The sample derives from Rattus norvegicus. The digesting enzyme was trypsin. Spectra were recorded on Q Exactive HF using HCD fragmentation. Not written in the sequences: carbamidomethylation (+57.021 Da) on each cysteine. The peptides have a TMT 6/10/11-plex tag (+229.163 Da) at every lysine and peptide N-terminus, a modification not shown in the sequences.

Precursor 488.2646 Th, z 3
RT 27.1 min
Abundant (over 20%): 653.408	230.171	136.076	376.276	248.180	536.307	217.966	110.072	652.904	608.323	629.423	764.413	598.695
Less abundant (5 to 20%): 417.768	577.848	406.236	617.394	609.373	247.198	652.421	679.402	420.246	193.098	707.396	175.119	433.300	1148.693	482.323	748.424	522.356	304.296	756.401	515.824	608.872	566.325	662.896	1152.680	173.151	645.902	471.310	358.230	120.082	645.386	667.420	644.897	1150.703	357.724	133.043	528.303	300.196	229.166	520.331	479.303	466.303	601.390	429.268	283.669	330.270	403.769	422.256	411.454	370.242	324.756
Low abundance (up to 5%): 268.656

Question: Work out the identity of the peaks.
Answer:
133.04 → Imm-C(cam)
136.08 → Imm-Y
230.17 → intact tag
268.66 → y2^2+
376.28 → y1
422.26 → a2
536.31 → y2
608.32 → b4
679.40 → a5
707.40 → b5
756.40 → y4
764.41 → b6

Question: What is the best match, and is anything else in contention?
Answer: YGTGVGYCK
P(correct): 0.95

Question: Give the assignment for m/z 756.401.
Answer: The identity of the m/z 756.401 peak is y4: the last 4 residues (GYCK), charge 1+.

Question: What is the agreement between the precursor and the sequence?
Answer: Since the calculated m/z is 488.2637, the error works out to +1.9 ppm.